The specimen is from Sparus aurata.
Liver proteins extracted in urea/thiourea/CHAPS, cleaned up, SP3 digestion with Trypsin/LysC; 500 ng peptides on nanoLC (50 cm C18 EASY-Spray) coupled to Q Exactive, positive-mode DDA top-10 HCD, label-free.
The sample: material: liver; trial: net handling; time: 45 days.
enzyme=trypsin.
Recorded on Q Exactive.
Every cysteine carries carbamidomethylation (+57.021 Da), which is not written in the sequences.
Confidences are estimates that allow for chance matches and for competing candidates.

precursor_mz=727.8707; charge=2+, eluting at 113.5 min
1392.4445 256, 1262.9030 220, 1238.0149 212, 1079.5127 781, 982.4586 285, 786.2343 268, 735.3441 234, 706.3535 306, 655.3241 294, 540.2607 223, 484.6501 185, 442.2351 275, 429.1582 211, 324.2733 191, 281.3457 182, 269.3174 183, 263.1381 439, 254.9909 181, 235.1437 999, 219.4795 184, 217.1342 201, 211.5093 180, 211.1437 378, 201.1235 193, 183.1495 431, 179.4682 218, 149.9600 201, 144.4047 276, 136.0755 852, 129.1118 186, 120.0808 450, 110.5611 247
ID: YVLPFELACQSK
ID confidence: 0.90
Mods: only the fixed ones
Formula: C67H103N15O19S
Calculated mass: 1453.7275 Da
Error: -0.5 ppm
Share of listed intensity explained: 52%
Cleavages seen: 4 of 11
From protein: ARF guanine nucleotide exchange factor 2 (ARFGEF2, A0A671WX18)
Protein's organism: Sparus aurata
Residues whose order the peaks leave open: Y1-V2, F5-E6, L7-K12
Marked peaks: imm. F 120.0808, imm. Y 136.0755, internal LP-CO 183.1495, internal LP 211.1437, a2 235.1437, b2 263.1381, y9(2+) 540.2607, y6 706.3535, y8 982.4586, y9 1079.5127